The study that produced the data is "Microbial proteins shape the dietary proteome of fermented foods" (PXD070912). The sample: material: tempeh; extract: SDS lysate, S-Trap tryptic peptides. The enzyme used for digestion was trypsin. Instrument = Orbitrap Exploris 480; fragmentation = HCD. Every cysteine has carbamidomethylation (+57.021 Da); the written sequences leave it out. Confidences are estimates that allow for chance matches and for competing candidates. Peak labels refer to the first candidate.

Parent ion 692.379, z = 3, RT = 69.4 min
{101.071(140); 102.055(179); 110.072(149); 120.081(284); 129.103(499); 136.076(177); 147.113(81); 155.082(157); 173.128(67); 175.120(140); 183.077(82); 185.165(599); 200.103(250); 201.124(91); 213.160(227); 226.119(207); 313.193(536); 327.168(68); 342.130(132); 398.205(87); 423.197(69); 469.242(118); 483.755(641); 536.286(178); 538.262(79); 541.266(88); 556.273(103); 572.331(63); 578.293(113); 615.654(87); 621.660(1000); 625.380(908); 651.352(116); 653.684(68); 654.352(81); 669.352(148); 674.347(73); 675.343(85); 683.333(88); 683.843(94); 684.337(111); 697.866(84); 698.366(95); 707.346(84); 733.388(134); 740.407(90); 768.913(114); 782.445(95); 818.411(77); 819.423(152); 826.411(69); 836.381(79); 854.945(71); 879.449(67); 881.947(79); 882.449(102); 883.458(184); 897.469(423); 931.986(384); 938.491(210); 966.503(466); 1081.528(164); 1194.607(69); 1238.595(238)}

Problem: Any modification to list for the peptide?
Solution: No, none.

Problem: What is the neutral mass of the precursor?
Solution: Neutral mass = 3 × (m/z − 1.00728) = 2074.115 Da.

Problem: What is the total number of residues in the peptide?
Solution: A total of 20 residues.

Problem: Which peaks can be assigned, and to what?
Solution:
101.07	immonium Q
102.06	immonium E
155.08	int. PG
173.13	int. SL-CO
175.12	y_1
185.17	a_2
201.12	int. SL
213.16	b_2
226.12	int. PQ
313.19	y_5²⁺
327.17	int. PGAT
342.13	int. DPE
398.21	int. PGATA
469.24	int. PGATAA
483.76	y_8²⁺
541.27	y_9²⁺
621.66	y_18³⁺
625.38	y_5
654.35	y_11²⁺
697.87	y_12²⁺
698.37	y_12²⁺ iso1
733.39	y_13²⁺
740.41	y_6
768.91	y_14²⁺
819.42	y_15²⁺
854.95	y_16²⁺
883.46	y_17²⁺
931.99	y_18²⁺
966.50	y_8
1081.53	y_9
1194.61	y_10

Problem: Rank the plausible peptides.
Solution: LVPGATAASLLDPEDPPQKR
Est. probability: 99%
Could also be: none found